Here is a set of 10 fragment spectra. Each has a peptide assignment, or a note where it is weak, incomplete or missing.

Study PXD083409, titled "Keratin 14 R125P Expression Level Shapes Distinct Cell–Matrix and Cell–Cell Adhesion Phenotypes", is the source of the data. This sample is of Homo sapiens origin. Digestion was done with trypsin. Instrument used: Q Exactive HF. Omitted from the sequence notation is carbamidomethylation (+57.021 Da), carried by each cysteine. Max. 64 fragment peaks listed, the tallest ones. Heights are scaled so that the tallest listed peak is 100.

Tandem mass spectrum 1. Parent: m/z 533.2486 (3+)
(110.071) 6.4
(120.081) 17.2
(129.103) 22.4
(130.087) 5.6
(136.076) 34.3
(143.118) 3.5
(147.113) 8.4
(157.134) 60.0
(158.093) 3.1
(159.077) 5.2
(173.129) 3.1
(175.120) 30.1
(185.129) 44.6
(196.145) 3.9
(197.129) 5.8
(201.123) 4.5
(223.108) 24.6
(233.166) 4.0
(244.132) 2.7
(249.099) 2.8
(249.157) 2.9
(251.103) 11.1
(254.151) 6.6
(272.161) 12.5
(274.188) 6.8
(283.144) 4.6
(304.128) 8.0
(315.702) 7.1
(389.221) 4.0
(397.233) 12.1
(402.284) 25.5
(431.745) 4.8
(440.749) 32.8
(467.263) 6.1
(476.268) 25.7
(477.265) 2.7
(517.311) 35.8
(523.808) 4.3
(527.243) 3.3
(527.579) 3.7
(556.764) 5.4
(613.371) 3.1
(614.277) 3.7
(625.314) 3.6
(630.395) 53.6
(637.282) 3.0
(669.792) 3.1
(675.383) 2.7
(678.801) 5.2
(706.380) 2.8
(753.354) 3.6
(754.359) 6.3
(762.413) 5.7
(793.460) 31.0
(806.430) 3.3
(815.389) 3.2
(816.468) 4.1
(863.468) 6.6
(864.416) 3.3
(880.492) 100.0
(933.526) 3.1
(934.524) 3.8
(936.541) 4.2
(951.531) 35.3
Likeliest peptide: QLEDLSYCREER
Confidence in the match: 90%
Modifications: only the fixed ones
Calculated mass: 1596.7202 Da
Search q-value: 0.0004
Protein match: Nuclear pore complex protein Nup88 (NUP88, Q99567)
Annotation:
175.120,y1 +R
556.764,y8²⁺
614.277,y9²⁺ +D
678.801,y10²⁺ +E
158.093,y1-NH3
669.792,y10-H2O²⁺
527.243,precursor-H2O³⁺
527.579,precursor-NH3³⁺
136.076,immonium Y

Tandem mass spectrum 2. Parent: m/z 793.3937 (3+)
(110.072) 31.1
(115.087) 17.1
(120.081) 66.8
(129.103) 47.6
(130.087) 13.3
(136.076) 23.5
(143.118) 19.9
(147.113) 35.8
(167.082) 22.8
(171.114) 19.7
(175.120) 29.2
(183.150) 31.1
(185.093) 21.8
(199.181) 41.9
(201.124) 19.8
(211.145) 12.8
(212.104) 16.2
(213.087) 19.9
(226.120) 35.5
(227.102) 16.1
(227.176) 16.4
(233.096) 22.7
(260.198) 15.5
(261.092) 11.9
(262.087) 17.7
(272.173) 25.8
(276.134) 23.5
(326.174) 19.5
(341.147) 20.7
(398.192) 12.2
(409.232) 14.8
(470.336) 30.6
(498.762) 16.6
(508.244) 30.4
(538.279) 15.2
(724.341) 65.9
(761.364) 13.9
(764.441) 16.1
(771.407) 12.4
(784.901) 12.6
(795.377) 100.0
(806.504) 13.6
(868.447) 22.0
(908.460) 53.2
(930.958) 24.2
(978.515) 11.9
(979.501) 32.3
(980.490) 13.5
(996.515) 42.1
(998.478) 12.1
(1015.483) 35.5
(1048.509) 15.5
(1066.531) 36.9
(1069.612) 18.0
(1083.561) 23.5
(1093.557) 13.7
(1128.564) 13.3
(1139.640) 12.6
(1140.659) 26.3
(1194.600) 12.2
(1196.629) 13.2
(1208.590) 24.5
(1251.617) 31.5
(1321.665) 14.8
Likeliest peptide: LLGSM(ox)PENAQIDDDVFDKINK
Confidence in the match: 90%
Modifications: oxidation on M5
Calculated mass: 2377.1471 Da
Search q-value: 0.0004
Protein match: Condensin complex subunit 3 (NCAPG, Q9BPX3)
Annotation:
147.113,y1 +K
764.441,y6
978.515,y8 +DV
1093.557,y9 +D
1208.590,y10 +D
1321.665,y11 +I
930.958,y16²⁺
227.176,b2 +LL
129.103,y1-H2O
130.087,y1-NH3
538.279,y9-H2O²⁺
199.181,a2
120.081,immonium F

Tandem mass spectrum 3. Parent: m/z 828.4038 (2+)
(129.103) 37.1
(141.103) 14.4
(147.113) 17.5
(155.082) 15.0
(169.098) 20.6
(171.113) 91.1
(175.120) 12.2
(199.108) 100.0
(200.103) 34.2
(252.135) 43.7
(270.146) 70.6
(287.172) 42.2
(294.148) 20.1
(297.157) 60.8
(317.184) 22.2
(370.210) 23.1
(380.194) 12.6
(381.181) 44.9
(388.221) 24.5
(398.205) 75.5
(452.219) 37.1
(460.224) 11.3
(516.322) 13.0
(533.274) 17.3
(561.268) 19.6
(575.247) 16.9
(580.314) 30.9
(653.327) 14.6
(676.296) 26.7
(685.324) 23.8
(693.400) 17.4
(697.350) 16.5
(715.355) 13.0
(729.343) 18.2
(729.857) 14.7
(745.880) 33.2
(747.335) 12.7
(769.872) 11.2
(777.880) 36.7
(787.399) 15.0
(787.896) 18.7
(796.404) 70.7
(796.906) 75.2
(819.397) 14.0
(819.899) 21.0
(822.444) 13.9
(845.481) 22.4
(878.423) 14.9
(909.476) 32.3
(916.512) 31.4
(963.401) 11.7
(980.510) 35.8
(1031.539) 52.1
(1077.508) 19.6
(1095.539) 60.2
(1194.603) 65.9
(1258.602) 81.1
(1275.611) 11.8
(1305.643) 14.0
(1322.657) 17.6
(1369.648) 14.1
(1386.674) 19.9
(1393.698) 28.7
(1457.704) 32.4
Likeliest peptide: TPAQYDASELKASM(ox)K
Confidence in the match: 99%
Modifications: oxidation on M14
Calculated mass: 1654.7872 Da
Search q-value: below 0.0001
Annotation:
147.113,y1 +K
294.148,y2 +M(ox)
381.181,y3 +S
452.219,y4 +A
580.314,y5 +K
693.400,y6 +L
822.444,y7 +E
909.476,y8 +S
980.510,y9 +A
1095.539,y10 +D
1258.602,y11 +Y
1457.704,y13 +AQ
777.880,y14²⁺ +P
199.108,b2 +TP
270.146,b3 +A
398.205,b4 +Q
561.268,b5 +Y
676.296,b6 +D
747.335,b7 +A
963.401,b9 +SE
129.103,y1-H2O
317.184,y3-CH4SO
388.221,y4-CH4SO
845.481,y8-CH4SO
916.512,y9-CH4SO
1031.539,y10-CH4SO
1194.603,y11-CH4SO
1322.657,y12-CH4SO
685.324,y12-NH3²⁺
1393.698,y13-CH4SO
745.880,y14-CH4SO²⁺
252.135,b3-H2O
380.194,b4-H2O
171.113,a2
370.210,a4
533.274,a5
796.404,precursor-CH4SO²⁺
819.397,precursor-H2O²⁺
141.103,int(PA-CO)
169.098,int(PA)
200.103,int(AQ)
287.172,int(KAS)
297.157,int(PAQ)
460.224,int(PAQY)
575.247,int(PAQYD)
796.906,precursor-CH4SO²⁺ isotope
819.899,precursor-H2O²⁺ isotope

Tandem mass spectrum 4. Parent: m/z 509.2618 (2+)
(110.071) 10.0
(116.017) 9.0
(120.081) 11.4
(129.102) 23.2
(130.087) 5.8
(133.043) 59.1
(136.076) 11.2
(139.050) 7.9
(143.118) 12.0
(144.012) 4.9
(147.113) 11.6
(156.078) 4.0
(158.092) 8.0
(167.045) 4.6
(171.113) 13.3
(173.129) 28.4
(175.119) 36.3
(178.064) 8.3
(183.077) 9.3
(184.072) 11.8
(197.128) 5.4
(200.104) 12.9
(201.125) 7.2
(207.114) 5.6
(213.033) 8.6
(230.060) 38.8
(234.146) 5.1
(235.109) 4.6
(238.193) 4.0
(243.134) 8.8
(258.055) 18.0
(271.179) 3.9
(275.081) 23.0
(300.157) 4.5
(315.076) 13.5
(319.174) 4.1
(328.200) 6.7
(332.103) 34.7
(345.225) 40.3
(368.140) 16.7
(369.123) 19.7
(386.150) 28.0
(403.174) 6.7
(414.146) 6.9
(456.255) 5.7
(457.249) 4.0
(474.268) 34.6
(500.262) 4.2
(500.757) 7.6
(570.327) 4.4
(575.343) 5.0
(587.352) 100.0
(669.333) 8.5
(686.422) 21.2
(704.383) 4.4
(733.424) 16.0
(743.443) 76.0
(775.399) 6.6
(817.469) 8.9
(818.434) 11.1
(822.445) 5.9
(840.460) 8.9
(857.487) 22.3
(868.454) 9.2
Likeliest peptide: CNGVLEGIR
Confidence in the match: 99%
Modifications: only the fixed ones
Calculated mass: 1016.5073 Da
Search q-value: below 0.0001
Annotation:
175.119,y1 +R
345.225,y3 +GI
474.268,y4 +E
587.352,y5 +L
686.422,y6 +V
743.443,y7 +G
857.487,y8 +N
275.081,b2 +CN
332.103,b3 +G
158.092,y1-NH3
271.179,y2-NH3
328.200,y3-NH3
456.255,y4-H2O
570.327,y5-NH3
840.460,y8-NH3
258.055,b2-NH3
315.076,b3-NH3
414.146,b4-NH3
133.043,a1
143.118,int(GI-CO)
171.113,int(GI)
243.134,int(LE)
300.157,int(LEG)

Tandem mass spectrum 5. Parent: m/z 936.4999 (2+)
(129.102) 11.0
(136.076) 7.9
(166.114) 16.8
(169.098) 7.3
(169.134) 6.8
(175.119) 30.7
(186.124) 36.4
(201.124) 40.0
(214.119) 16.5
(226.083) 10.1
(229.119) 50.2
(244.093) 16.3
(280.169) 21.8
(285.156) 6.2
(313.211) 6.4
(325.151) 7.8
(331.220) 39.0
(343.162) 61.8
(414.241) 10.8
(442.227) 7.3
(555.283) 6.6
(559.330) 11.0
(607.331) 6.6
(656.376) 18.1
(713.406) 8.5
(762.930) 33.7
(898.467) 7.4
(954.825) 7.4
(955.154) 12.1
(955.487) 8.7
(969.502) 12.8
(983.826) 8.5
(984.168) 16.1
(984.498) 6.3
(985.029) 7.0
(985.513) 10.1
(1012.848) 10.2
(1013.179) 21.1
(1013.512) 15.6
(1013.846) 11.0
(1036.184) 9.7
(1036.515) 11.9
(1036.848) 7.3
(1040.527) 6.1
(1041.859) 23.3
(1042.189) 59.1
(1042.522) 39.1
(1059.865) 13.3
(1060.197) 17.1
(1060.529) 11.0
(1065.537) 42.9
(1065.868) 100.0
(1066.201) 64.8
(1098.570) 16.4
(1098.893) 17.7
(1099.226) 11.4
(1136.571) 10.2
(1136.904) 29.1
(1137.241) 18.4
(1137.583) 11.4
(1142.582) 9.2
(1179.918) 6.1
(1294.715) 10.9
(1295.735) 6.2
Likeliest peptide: KALEGLQYPFAVTSYGK
Confidence in the match: 60%
Lower-ranked matches: none of these 40%
Annotation:
555.283,y5
969.502,y9
129.102,y1-H2O
186.124,y2-H2O
136.076,immonium Y

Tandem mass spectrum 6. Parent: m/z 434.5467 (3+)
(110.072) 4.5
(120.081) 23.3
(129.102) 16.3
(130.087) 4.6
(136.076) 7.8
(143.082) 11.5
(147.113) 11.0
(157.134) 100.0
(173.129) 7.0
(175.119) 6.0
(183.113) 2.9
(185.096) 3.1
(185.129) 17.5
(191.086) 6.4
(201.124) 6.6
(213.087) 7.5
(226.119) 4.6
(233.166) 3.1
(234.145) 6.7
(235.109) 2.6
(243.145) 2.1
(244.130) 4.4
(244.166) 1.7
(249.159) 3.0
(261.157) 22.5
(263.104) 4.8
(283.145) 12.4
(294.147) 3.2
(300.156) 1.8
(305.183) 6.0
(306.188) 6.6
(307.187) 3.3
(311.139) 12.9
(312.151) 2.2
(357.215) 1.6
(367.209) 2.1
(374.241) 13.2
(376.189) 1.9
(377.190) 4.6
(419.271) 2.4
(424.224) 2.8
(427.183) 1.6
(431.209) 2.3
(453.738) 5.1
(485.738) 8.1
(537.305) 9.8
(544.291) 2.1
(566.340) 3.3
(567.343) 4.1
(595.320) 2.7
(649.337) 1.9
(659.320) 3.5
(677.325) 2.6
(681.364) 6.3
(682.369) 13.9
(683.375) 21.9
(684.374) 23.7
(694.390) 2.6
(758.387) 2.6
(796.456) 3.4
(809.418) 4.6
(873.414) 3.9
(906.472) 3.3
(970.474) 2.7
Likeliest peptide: ISMPDVDLHM(ox)K
Confidence in the match: 90%
Modifications: oxidation on M10
Calculated mass: 1300.6155 Da
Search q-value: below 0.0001
Protein match: Neuroblast differentiation-associated protein AHNAK (AHNAK, Q09666)
Annotation:
147.113,y1 +K
294.147,y2 +M(ox)
431.209,y3 +H
544.291,y4 +L
659.320,y5 +D
758.387,y6 +V
873.414,y7 +D
970.474,y8 +P
485.738,y8²⁺
201.124,b2 +IS
129.102,y1-H2O
130.087,y1-NH3
367.209,y3-CH4SO
595.320,y5-CH4SO
694.390,y6-CH4SO
809.418,y7-CH4SO
906.472,y8-CH4SO
453.738,y8-CH4SO²⁺
183.113,b2-H2O
173.129,a2
110.072,immonium H

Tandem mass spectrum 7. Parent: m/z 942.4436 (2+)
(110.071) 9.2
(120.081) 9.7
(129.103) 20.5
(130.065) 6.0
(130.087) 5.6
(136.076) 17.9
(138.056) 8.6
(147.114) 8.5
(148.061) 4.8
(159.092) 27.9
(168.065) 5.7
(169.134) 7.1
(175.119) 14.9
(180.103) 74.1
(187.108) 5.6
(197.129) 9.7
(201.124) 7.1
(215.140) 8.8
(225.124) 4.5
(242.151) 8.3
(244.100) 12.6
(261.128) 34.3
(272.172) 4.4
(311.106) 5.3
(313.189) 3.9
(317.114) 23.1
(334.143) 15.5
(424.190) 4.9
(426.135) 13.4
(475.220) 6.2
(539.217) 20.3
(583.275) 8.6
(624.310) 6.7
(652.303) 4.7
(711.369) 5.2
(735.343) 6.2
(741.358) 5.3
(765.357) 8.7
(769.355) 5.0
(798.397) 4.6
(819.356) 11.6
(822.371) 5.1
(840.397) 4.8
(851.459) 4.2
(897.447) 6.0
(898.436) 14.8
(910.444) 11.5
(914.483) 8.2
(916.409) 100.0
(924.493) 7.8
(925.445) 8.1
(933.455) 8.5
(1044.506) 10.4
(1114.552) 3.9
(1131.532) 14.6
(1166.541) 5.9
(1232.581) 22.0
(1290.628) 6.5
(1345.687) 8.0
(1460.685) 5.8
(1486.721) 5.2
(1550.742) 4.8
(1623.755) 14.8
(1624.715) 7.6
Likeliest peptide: IM(ox)YDLTSKPPGTTEWE
Confidence in the match: 99%
Modifications: oxidation on M2
Calculated mass: 1882.8659 Da
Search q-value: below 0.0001
Protein match: GMP synthase [glutamine-hydrolyzing] (GMPS, P49915)
Annotation:
148.061,y1 +E
334.143,y2 +W
819.356,y7
916.409,y8 +P
1044.506,y9 +K
1131.532,y10 +S
1232.581,y11 +T
1460.685,y13 +DL
1623.755,y14 +Y
261.128,b2 +IM(ox)
424.190,b3 +Y
539.217,b4 +D
652.303,b5 +L
1550.742,b14
197.129,b2-CH4SO
475.220,b4-CH4SO
735.343,b6-H2O
822.371,b7-H2O
624.310,a5
910.444,precursor-CH4SO²⁺
215.140,int(LT)
311.106,int(M(ox)Y)
313.189,int(SKP)
426.135,int(M(ox)YD)
583.275,int(PPGTTE)
136.076,immonium Y
159.092,immonium W

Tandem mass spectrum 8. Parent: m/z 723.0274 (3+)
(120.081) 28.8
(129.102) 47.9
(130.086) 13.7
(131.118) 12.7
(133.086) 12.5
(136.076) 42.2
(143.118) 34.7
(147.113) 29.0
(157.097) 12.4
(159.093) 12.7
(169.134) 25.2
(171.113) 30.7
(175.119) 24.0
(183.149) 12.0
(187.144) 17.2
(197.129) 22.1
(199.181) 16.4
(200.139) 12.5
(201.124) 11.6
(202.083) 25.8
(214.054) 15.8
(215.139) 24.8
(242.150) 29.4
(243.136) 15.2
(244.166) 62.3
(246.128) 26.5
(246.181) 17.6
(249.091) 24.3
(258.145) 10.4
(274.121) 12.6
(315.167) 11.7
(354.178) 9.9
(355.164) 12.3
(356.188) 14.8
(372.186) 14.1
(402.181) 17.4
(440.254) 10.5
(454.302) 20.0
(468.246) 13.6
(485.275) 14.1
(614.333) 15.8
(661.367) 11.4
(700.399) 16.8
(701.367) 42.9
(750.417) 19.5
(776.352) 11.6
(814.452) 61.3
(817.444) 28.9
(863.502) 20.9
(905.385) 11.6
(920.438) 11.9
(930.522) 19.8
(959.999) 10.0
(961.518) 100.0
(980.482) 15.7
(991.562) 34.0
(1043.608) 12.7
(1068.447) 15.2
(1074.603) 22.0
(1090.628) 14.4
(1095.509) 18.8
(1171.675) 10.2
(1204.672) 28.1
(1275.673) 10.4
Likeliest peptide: TM(ox)LELLNQLDGFDSRGDVK
Confidence in the match: 90%
Modifications: oxidation on M2
Calculated mass: 2166.0627 Da
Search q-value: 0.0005
Protein match: 26S proteasome regulatory subunit 4 (PSMC1, P62191)
Annotation:
147.113,y1 +K
246.181,y2 +V
661.367,y6
980.482,y9 +GFD
1095.509,y10 +D
959.999,y17²⁺
249.091,b2 +TM(ox)
129.102,y1-H2O
130.086,y1-NH3
120.081,immonium F

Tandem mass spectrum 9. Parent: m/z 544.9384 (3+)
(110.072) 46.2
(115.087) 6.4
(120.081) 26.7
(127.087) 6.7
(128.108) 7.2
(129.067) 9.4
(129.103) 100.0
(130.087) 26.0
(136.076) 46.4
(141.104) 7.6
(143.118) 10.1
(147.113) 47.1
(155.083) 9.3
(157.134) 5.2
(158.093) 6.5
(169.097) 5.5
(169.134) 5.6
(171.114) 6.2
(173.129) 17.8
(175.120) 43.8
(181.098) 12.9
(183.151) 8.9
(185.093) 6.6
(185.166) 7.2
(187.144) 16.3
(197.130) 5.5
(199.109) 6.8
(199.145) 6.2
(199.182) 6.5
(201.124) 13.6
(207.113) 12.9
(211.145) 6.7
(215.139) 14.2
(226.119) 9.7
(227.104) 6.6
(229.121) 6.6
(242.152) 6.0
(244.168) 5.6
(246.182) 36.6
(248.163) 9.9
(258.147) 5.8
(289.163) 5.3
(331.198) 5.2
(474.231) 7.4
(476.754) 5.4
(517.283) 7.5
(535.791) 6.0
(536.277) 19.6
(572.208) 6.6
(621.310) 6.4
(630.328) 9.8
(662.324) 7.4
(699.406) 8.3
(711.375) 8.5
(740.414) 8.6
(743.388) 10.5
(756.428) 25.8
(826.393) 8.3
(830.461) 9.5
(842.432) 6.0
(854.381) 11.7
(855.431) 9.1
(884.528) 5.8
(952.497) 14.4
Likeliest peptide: M(ox)PEM(ox)DLKGPQLDVK
Confidence in the match: 99%
Modifications: oxidation on M1 and oxidation on M4
Calculated mass: 1631.7899 Da
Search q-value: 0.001
Protein match: Protein AHNAK2 (AHNAK2, Q8IVF2)
Annotation:
147.113,y1 +K
246.182,y2 +V
699.406,y6
756.428,y7 +G
884.528,y8 +K
743.388,y13²⁺
129.103,y1-H2O
130.087,y1-NH3
181.098,b2-CH4SO
572.208,b5-CH4SO

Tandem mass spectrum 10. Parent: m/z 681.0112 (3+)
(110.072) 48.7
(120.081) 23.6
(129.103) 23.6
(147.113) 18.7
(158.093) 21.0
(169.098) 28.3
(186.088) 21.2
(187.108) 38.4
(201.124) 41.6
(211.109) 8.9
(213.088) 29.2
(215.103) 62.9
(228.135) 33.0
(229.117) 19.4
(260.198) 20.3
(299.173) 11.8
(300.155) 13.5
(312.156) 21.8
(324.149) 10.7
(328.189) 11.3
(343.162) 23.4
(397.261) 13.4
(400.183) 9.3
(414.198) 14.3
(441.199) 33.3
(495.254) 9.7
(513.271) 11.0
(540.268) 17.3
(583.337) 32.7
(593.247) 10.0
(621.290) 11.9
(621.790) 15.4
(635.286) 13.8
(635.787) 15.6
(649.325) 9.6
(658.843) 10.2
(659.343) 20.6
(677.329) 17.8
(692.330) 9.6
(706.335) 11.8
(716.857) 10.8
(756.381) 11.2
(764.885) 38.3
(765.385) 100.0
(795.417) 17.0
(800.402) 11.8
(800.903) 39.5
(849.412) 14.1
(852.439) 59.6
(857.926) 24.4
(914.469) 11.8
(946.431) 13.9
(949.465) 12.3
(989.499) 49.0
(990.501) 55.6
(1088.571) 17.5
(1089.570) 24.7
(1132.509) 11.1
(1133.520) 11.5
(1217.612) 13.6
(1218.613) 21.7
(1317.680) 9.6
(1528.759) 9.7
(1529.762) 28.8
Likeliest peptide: VDINAPDVEVHGPDWHLK
Confidence in the match: 99%
Modifications: none
Calculated mass: 2040.0065 Da
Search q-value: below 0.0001
Protein match: Neuroblast differentiation-associated protein AHNAK (AHNAK, Q09666)
Annotation:
147.113,y1 +K
260.198,y2 +L
397.261,y3 +H
583.337,y4 +W
795.417,y6 +PD
852.439,y7 +G
989.499,y8 +H
495.254,y8²⁺
1088.571,y9 +V
1217.612,y10 +E
658.843,y11²⁺ +V
1528.759,y13 +PD
764.885,y13²⁺
800.402,y14²⁺ +A
215.103,b2 +VD
328.189,b3 +I
513.271,b5 +NA
129.103,y1-H2O
187.108,a2
299.173,int(INA)
312.156,int(PDV)
343.162,int(DIN)
414.198,int(DINA)
441.199,int(PDVE)
540.268,int(PDVEV)
677.329,int(PDVEVH)
110.072,immonium H
990.501,y8 isotope